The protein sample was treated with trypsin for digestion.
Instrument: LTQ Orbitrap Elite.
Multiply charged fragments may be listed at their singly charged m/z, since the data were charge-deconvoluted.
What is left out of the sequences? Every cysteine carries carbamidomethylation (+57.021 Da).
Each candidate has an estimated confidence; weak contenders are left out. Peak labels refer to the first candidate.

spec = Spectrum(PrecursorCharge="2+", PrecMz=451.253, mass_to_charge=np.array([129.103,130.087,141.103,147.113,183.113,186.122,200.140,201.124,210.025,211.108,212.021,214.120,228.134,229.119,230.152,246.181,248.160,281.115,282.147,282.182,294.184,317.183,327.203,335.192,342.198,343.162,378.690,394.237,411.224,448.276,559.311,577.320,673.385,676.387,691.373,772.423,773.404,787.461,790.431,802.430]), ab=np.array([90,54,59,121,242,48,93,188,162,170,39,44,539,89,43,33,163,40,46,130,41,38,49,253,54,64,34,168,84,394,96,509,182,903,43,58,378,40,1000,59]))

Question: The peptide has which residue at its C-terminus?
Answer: Lysine [K].

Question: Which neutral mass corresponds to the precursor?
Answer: The m/z less the proton mass (1.00728), all multiplied by 2, is 900.491 Da.

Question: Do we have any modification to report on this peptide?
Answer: No, none.

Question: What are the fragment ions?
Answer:
mz,ion
129.103,y1-H2O
130.087,y1-NH3
147.113,y1
200.140,a2
211.108,b2-NH3
228.134,b2
230.152,y2-H2O
248.160,y2
317.183,y3-H2O
335.192,y3
394.237,y7^2
559.311,y5-H2O
577.320,y5
787.461,y7

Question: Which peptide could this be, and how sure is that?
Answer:
* NLPLESTK - fairly high

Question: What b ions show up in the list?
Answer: b2.

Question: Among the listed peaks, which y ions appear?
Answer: y1, y2, y3, y5 and y7.